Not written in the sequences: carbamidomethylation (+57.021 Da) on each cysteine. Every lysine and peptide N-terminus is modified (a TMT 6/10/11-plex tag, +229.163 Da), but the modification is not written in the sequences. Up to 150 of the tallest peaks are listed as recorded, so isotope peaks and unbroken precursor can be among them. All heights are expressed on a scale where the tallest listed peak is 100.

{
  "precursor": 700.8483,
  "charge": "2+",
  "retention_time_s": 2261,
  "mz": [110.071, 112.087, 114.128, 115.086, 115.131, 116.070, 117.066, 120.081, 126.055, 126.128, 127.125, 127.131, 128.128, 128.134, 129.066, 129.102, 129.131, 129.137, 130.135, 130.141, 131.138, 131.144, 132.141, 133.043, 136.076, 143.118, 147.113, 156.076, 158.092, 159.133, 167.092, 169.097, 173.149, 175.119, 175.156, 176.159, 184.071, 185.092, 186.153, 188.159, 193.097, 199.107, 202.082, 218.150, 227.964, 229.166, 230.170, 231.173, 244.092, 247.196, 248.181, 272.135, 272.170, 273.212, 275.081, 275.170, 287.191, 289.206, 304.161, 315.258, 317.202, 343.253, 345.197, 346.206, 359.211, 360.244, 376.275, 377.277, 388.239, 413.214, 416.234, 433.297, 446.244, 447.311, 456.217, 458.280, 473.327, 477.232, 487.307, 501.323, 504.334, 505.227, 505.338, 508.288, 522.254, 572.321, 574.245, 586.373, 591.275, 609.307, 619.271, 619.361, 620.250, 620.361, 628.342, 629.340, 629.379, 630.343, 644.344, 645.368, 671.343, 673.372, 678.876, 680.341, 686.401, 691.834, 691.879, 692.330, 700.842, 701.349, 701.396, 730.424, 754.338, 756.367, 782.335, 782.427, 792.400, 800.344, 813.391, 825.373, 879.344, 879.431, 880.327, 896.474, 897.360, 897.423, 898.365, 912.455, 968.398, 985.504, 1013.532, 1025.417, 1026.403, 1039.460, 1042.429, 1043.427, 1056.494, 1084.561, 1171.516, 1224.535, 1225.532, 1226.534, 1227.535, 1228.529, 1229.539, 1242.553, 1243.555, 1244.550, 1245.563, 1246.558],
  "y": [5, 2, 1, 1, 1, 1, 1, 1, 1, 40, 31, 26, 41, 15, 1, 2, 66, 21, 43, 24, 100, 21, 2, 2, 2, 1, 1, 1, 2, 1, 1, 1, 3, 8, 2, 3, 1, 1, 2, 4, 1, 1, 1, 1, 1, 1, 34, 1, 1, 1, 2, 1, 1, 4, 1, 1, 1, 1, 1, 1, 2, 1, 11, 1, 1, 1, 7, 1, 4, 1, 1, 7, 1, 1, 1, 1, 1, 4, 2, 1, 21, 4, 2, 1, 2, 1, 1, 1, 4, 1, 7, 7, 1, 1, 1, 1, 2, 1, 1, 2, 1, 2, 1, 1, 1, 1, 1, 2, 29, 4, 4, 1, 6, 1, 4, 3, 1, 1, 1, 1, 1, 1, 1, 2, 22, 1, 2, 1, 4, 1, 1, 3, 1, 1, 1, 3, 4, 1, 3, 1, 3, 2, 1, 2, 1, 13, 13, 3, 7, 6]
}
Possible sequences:
* DCNYDAGK	99%
PTMs: only the fixed ones
Monoisotopic mass: 1399.6808 Da
Error: +0.9 ppm
Share of listed intensity explained: 78%
Bond coverage: 7 of 7
Protein match: SUMO-activating enzyme subunit (Uba2, Q9VSD9)
Protein's organism: Drosophila melanogaster
Measured neutral mass: 1399.682 Da
Order not shown by the fragments: none
Ion assignments: reporter 126.128; reporter 127.125; reporter 127.131; reporter 128.128; reporter 128.134; internal AG 129.066; reporter 129.131; reporter 129.137; reporter 130.135; reporter 130.141; reporter 131.138; reporter 131.144; reporter iso1 132.141; immonium C(cam) 133.043; immonium Y 136.076; cleaved tag 230.170; cleaved tag iso1 231.173; internal DAG 244.092; internal CN 275.081; a1 317.202; b1 345.197; y1 376.275; y1 iso1 377.277; y2 433.297; a2 477.232; y3-NH3 487.307; y3 504.334; b2 505.227; y3 iso1 505.338; a3 591.275; b3 619.271; y4 619.361; y4 iso1 620.361; precursor-NH3++ 692.330; precursor++ 700.842; precursor++ iso1 701.349; a4 754.338; b4 782.335; y5 782.427; b5-H2O 879.344; b5-NH3 880.327; y6 896.474; b5 897.360; b5 iso1 898.365; b6 968.398; b7 1025.417; y7 1056.494

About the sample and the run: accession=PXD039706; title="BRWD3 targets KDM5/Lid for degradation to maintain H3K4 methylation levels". Origin (species): Drosophila melanogaster. Recorded for this sample: material: embryos; time: 18-24 h after egg laying; extract: anti-HA immunoprecipitation; mixed conditions: BRWD3-HA IP and Oregon-R control IP, 3 replicates each. Digest: trypsin. Spectra were acquired by HCD fragmentation; the instrument was Orbitrap Fusion.